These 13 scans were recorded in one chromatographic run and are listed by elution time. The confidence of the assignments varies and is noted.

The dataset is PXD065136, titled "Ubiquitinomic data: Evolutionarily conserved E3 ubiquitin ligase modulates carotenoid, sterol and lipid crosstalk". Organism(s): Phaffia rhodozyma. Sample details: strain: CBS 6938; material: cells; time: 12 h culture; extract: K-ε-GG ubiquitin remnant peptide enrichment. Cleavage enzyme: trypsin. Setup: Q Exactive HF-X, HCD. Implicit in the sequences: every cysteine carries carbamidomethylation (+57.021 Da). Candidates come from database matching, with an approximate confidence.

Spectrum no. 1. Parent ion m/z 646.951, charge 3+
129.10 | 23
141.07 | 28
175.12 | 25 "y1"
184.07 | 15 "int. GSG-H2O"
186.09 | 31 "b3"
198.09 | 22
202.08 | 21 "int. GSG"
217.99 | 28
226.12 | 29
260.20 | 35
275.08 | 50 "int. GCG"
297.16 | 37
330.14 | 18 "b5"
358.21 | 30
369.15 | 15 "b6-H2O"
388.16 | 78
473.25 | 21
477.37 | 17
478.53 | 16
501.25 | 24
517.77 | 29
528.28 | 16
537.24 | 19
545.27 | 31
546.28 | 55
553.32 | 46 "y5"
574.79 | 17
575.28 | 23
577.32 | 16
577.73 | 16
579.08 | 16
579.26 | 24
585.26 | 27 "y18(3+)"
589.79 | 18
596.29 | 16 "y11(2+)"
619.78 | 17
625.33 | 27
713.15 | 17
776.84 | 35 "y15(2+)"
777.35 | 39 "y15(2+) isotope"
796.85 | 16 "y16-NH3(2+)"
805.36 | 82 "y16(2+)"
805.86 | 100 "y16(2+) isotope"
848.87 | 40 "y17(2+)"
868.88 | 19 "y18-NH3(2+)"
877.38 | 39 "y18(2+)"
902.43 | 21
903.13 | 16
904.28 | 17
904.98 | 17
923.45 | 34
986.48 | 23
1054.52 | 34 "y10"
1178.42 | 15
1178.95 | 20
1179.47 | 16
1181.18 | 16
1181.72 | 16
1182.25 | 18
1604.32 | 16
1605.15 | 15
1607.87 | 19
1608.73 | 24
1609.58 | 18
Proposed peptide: GGAGSGGGSCHGCGQVGHLAR
Est. probability: 0.40
Precursor neutral mass: 1937.831 Da

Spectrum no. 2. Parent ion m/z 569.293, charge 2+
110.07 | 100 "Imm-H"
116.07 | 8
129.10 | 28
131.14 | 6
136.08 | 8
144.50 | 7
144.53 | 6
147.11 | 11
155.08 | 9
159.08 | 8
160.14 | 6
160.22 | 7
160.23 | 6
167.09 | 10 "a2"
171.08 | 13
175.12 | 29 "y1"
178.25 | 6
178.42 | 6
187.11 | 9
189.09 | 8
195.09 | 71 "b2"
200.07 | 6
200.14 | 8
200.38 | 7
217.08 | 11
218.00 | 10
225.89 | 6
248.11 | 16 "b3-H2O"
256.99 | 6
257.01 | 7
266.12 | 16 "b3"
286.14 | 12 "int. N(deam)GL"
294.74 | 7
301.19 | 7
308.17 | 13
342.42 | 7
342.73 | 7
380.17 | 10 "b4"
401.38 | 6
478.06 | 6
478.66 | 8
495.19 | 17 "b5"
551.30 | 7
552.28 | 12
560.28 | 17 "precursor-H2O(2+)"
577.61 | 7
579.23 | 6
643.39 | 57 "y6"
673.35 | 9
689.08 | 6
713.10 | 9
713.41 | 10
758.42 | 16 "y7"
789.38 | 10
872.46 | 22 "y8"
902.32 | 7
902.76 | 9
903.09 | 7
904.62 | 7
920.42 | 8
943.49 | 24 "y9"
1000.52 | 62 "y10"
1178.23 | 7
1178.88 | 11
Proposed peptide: HGANN(deam)GLNLAR
Est. probability: 0.99
Formula: C46H76N18O16
Calculated mass: 1136.5687 Da
Explained intensity: 54%
Precursor neutral mass: 1136.571 Da

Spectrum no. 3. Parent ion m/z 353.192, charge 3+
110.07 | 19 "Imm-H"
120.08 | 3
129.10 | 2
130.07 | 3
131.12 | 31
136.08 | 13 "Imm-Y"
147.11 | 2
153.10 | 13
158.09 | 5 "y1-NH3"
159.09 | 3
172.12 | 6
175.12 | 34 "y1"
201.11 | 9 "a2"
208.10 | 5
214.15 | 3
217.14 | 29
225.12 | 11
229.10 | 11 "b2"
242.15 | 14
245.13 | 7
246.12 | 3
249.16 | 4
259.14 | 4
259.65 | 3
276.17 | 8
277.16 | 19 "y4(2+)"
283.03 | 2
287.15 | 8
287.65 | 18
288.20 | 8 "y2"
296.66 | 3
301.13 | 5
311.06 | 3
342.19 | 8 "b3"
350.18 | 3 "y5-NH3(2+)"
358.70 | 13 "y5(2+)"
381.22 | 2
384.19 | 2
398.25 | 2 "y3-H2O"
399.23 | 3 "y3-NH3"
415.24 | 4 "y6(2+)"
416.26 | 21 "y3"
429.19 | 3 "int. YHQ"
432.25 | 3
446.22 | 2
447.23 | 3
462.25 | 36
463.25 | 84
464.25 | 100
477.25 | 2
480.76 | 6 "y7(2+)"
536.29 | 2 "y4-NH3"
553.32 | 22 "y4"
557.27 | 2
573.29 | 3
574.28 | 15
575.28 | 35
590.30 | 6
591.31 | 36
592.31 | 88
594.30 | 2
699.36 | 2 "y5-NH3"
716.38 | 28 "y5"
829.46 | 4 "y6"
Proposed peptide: PMIYHQIR
Est. probability: 0.99
Formula: C48H76N14O11S
Calculated mass: 1056.5539 Da
Explained intensity: 28%
Precursor neutral mass: 1056.554 Da

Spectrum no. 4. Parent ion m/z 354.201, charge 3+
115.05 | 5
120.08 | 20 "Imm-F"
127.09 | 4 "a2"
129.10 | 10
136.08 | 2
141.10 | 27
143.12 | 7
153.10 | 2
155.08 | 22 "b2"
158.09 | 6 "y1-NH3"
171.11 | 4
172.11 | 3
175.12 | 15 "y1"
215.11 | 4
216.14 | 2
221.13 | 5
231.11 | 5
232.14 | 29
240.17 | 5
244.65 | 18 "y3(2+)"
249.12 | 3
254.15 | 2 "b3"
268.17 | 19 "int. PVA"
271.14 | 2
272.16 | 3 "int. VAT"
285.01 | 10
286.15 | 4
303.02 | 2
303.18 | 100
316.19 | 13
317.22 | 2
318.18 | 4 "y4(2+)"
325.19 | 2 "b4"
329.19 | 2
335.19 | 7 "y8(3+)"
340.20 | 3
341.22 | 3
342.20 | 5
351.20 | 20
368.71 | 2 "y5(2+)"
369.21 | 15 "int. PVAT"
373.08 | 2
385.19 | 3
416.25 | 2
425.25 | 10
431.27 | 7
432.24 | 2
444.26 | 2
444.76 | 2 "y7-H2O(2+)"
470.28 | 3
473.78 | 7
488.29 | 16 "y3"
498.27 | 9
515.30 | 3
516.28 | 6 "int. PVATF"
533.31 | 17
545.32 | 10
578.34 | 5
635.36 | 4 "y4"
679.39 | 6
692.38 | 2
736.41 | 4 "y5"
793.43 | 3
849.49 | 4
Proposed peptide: GPVATFAK(gg)R
Est. probability: 0.98
Formula: C47H77N15O13
Calculated mass: 1059.5825 Da
Explained intensity: 31%
Precursor neutral mass: 1059.581 Da

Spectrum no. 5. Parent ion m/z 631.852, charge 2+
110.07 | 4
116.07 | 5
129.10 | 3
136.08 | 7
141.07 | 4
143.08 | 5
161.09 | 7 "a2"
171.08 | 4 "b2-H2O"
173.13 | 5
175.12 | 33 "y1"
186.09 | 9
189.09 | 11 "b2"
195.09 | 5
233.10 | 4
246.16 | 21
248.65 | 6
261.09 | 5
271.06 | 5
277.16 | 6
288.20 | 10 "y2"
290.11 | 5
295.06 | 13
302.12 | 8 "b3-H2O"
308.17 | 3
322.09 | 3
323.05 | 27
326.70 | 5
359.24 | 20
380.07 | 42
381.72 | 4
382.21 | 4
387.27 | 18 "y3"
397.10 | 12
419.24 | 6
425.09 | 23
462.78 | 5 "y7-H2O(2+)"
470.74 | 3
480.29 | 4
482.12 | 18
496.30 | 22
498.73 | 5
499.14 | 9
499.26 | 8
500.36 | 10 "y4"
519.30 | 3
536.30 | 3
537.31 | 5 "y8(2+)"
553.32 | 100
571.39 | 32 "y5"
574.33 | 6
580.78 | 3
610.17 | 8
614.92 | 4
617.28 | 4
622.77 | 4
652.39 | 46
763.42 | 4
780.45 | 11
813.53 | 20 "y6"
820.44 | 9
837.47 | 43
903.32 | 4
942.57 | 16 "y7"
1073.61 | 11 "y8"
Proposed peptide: STMEK(gg)AIVIR at M+1
Est. probability: 0.99
Formula: C53H96N16O17S
Calculated mass: 1260.6860 Da
Explained intensity: 25%
Precursor neutral mass: 1261.689 Da (M+1 peak)

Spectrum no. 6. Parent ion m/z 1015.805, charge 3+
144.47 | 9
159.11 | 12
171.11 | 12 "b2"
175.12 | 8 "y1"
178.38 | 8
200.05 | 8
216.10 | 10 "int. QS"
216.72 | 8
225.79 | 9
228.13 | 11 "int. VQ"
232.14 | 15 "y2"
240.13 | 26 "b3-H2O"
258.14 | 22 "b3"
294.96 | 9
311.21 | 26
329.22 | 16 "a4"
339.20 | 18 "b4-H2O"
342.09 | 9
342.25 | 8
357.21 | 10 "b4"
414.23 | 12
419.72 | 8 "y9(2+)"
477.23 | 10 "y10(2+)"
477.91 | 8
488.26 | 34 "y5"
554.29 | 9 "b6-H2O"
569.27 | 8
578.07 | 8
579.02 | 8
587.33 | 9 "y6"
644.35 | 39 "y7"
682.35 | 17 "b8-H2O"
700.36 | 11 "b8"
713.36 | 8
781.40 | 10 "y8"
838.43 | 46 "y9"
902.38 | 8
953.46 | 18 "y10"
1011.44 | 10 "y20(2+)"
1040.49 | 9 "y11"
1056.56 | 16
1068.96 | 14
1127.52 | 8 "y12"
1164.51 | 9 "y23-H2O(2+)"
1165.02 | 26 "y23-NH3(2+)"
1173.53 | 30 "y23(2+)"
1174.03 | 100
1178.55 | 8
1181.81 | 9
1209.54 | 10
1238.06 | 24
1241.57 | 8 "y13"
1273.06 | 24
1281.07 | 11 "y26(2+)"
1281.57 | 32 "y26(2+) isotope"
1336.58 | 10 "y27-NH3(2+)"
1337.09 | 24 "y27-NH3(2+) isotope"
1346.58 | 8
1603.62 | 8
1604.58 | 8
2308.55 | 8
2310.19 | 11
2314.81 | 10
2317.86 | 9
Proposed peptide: LGSVQSGAPLNSNNYNSTNSSN(deam)GHGVGAQGR
Est. probability: 0.99
Formula: C122H193N43O49
Calculated mass: 3044.3932 Da
Explained intensity: 55%
Precursor neutral mass: 3044.393 Da

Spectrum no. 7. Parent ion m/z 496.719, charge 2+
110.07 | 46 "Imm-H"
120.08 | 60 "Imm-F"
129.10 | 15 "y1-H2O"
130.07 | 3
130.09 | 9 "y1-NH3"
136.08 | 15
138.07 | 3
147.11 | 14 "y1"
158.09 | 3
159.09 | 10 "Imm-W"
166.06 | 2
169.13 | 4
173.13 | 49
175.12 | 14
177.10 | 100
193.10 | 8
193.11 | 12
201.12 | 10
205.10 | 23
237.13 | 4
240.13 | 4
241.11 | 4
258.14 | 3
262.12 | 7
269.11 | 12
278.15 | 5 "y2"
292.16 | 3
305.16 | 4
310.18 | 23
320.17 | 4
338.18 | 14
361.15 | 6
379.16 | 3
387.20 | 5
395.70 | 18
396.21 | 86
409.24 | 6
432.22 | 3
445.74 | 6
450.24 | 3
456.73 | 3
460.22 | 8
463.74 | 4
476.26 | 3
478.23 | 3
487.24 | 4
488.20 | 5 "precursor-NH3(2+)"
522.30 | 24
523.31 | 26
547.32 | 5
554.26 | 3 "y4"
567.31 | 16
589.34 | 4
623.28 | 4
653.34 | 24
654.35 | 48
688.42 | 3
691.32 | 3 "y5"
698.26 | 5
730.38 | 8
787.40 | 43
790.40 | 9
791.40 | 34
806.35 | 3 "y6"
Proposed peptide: WDHFEMK
Est. probability: 0.85
Formula: C46H61N11O12S
Calculated mass: 991.4222 Da
Explained intensity: 19%
Precursor neutral mass: 991.423 Da

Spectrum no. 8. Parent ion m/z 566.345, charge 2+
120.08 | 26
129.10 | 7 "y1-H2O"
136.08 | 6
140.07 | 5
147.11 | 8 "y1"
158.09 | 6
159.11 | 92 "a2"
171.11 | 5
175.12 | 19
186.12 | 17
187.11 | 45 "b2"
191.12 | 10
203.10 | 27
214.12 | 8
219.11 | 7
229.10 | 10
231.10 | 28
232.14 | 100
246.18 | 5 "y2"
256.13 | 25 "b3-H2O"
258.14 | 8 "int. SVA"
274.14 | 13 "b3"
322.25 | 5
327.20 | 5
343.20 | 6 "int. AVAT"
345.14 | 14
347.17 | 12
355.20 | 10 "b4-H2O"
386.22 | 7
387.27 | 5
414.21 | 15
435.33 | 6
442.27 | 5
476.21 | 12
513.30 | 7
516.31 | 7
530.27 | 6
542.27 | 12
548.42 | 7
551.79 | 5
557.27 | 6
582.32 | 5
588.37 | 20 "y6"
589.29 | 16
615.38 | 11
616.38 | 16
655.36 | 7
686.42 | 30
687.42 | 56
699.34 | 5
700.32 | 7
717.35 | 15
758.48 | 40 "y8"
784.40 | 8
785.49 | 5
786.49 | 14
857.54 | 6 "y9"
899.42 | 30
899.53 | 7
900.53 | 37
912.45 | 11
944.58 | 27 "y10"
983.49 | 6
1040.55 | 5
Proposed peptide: SVSVAVATAVVK at M+1
Est. probability: 0.99
Formula: C50H91N13O16
Calculated mass: 1129.6707 Da
Explained intensity: 31%
Precursor neutral mass: 1130.675 Da (M+1 peak)

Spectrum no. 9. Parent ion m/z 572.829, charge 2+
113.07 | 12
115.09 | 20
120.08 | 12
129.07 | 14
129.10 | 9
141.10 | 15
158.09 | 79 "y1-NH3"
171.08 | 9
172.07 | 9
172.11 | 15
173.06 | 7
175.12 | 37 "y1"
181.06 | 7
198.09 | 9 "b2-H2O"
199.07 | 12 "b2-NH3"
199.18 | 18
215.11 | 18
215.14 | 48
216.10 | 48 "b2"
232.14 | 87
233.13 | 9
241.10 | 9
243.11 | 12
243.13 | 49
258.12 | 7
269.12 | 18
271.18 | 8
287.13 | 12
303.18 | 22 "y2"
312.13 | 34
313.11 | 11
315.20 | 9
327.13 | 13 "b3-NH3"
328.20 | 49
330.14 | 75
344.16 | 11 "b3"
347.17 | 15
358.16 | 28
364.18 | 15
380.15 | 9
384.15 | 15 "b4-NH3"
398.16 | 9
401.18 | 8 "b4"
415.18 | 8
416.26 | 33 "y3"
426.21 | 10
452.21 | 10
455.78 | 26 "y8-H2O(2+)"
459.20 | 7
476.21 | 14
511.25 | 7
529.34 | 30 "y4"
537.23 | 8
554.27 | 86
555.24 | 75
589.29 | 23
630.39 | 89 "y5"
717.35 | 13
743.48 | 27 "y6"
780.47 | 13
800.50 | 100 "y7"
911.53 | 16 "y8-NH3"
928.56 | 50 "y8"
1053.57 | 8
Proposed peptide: TNQGLTLLQR at M+1
Est. probability: 0.99
Formula: C48H86N16O16
Calculated mass: 1142.6408 Da
Explained intensity: 39%
Precursor neutral mass: 1143.643 Da (M+1 peak)

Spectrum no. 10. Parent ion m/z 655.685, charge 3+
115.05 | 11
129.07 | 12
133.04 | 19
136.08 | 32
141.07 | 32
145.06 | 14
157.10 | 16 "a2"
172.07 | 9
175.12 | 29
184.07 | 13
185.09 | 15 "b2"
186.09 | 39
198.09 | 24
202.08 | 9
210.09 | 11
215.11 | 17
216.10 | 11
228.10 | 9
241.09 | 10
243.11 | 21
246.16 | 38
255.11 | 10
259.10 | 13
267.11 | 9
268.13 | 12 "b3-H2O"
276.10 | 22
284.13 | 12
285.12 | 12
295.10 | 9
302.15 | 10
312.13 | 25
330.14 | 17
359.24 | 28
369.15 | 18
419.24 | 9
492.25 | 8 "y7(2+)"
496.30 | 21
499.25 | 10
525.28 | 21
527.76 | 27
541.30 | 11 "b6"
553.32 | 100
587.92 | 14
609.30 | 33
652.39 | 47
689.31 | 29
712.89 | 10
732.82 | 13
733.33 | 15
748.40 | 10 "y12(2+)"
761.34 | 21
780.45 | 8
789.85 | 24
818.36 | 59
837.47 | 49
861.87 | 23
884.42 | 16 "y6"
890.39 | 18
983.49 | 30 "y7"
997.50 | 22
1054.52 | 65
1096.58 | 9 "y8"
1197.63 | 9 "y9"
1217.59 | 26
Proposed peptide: PSTALALNTIVDDHK(gg)QK
Est. probability: 0.80
Runners-up: PSTALALNTIVDDHKQK(gg) (confidence 0.10)
The doubt is over which residue is modified.
Precursor neutral mass: 1964.033 Da

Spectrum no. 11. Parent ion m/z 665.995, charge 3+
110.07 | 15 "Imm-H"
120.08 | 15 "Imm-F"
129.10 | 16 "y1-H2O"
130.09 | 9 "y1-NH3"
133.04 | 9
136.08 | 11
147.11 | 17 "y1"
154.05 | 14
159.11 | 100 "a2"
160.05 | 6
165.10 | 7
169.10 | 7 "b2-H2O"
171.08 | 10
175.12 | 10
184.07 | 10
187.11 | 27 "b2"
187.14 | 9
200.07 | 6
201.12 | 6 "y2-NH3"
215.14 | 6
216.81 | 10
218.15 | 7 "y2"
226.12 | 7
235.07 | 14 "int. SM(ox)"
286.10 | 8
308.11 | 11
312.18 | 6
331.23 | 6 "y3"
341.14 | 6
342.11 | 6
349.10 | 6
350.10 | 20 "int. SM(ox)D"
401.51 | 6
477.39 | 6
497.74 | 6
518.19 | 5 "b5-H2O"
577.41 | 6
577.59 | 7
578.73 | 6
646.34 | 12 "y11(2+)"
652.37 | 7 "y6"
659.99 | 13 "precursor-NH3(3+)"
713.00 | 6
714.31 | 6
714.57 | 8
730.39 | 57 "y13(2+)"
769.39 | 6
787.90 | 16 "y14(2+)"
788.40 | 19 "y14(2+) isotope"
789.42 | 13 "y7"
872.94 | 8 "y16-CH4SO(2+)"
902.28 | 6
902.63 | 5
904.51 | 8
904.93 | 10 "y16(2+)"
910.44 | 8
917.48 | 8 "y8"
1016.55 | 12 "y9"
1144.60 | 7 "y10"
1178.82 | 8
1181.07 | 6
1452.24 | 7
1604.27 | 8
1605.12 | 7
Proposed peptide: SVSM(ox)DPAFQVQHSFSLAK at M+1
Est. probability: 0.99
Formula: C88H135N23O28S
Calculated mass: 1993.9568 Da
Explained intensity: 61%
Precursor neutral mass: 1994.963 Da (M+1 peak)

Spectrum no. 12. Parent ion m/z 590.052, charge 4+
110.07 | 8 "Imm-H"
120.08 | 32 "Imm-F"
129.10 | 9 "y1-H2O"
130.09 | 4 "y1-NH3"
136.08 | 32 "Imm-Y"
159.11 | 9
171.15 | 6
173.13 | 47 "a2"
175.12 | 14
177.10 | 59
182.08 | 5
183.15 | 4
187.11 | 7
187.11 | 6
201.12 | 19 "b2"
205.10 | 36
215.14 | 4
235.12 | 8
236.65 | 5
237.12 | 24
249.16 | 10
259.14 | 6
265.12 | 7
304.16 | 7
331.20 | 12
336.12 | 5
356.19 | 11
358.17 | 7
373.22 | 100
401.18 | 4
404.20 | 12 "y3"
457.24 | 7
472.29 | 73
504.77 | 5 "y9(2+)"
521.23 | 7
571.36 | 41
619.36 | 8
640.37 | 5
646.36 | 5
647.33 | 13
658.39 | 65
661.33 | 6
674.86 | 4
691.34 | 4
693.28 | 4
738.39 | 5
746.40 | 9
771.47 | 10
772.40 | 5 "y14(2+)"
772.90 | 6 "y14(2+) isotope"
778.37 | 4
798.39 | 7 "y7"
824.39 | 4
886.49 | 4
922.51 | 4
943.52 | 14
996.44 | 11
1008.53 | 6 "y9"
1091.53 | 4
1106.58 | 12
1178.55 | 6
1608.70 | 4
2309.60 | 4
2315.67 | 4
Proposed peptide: TVTYEAFPHSTLPLASVHPCK at M+2
Est. probability: 0.80
Precursor neutral mass: 2356.179 Da (M+2 peak)

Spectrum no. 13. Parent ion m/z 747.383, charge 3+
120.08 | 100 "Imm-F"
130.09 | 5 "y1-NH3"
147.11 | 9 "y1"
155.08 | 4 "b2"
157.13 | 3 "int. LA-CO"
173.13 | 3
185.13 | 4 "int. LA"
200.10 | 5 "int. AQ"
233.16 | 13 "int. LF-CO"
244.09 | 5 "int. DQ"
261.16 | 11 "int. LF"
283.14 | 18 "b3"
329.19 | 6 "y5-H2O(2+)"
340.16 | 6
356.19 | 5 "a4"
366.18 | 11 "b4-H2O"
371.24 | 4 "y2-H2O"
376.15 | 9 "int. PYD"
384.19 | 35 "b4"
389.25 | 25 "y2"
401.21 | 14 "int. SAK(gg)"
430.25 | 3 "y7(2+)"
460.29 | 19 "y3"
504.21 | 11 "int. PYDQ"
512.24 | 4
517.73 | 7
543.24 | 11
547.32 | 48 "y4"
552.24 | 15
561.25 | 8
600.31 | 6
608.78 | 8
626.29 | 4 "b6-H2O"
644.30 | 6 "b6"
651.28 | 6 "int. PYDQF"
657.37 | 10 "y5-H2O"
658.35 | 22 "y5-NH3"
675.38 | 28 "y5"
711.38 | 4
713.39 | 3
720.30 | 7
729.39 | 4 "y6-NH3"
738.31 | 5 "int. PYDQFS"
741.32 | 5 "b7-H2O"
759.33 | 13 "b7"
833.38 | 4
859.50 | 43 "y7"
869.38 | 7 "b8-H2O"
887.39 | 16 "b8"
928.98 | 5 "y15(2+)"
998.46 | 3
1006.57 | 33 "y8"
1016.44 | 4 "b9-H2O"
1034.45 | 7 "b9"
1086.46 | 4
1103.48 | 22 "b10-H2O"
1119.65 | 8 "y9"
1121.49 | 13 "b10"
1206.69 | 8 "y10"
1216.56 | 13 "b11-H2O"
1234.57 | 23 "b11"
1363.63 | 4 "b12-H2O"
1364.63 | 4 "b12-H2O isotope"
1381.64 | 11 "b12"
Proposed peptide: PGQTPYDQFSLFLAQSAK(gg)K
Est. probability: 0.99
Formula: C102H154N26O31
Calculated mass: 2239.1273 Da
Explained intensity: 88%
Precursor neutral mass: 2239.127 Da